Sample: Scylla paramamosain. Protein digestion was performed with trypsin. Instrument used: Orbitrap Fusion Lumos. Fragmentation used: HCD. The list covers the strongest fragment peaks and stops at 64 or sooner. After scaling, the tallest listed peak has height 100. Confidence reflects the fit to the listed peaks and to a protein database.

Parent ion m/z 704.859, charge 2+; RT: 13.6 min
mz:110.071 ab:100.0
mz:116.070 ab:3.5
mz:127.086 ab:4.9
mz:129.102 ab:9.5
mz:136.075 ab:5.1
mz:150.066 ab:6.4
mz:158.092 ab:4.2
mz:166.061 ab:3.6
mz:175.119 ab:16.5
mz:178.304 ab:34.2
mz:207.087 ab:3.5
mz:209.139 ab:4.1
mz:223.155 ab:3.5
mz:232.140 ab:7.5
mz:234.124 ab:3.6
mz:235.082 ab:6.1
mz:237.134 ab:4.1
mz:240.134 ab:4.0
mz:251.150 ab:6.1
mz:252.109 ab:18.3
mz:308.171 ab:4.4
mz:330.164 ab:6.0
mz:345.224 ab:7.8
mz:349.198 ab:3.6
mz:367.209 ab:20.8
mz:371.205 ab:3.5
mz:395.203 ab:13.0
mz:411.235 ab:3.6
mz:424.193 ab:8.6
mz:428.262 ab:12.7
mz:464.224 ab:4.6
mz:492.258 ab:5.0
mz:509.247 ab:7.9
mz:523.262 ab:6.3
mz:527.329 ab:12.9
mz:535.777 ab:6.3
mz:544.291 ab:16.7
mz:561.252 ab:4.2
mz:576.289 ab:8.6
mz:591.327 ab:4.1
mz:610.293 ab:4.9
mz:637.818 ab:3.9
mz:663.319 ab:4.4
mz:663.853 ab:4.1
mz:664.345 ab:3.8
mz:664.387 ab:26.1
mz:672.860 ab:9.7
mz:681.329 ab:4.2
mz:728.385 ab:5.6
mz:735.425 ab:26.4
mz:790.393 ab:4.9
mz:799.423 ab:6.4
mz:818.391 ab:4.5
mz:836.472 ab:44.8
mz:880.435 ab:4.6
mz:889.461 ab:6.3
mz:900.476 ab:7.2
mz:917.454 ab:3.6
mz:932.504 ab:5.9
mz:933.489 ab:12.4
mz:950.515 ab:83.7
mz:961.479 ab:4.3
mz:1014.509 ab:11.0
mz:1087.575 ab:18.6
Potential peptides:
- GSLHNTAHVM[Oxidation]LGR - almost certain
Modified residues: oxidation on M10
Calculated mass: 1407.7041 Da
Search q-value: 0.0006
Cleavage: one end was not made by the enzyme
Residues whose order the peaks leave open: G1-L3
Labelled peaks: y1 = 175.119 | y2 = 232.140 | y3 = 345.224 | y4 = 492.258 | y5 = 591.327 | y6 = 728.385 | y7 = 799.423 | y8 = 900.476 | y9 = 1014.509 | y10^2 = 576.289 | b4 = 395.203 | b5 = 509.247 | b6 = 610.293 | b7 = 681.329 | b8 = 818.391 | b9 = 917.454 | y1-17 = 158.092 | y4-64 = 428.262 | y5-64 = 527.329 | y6-64 = 664.387 | y7-64 = 735.425 | y8-64 = 836.472 | y9-64 = 950.515 | y10-64 = 1087.575 | y10-64^2 = 544.291 | b3-18 = 240.134 | b7-18 = 663.319 | a4 = 367.209 | a8 = 790.393 | a9 = 889.461 | parent-64^2 = 672.860 | int. AHV = 308.171 | int. HNTA = 424.193 | Imm-H = 110.071